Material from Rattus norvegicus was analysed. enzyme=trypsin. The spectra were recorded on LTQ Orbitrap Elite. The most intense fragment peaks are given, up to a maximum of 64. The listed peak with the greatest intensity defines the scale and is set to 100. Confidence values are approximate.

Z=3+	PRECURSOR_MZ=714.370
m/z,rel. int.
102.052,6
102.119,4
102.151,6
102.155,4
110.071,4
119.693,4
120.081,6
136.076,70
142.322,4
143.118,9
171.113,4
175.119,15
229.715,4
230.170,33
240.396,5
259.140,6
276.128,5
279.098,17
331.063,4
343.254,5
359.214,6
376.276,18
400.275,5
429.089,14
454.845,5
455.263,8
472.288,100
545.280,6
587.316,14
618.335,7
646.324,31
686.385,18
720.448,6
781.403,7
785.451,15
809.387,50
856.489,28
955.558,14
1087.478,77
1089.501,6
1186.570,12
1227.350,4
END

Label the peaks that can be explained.
y1 +R (175.119); y4 +PVT (472.288); y5 +D (587.316); y6 +V (686.385); y7 +V (785.451); y8 +A (856.489); y9 +V (955.558); b1 +[TMT6plex]-E (359.214); b3 +GE (545.280); b4 +T (646.324); b5 +Y (809.387); b7 +YD (1087.478); y2-17 (259.140); y4-17 (455.263); int VA-28 (143.118); int VA (171.113); int YD (279.098); imm. Y (136.076); whole tag (230.170)

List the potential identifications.
[TMT6plex]-EGETYYDVVAVVDPVTR
P(correct): 0.99

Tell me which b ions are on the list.
b1, b3, b4, b5 and b7.

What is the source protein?
UDP-glucose:glycoprotein glucosyltransferase 1 (Uggt1, Q9JLA3), residues 982 to 998 (other genes whose proteins hold it: 1).

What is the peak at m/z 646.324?
For m/z 646.324, the assignment is b4: the first 4 residues (EGET), charge 1+.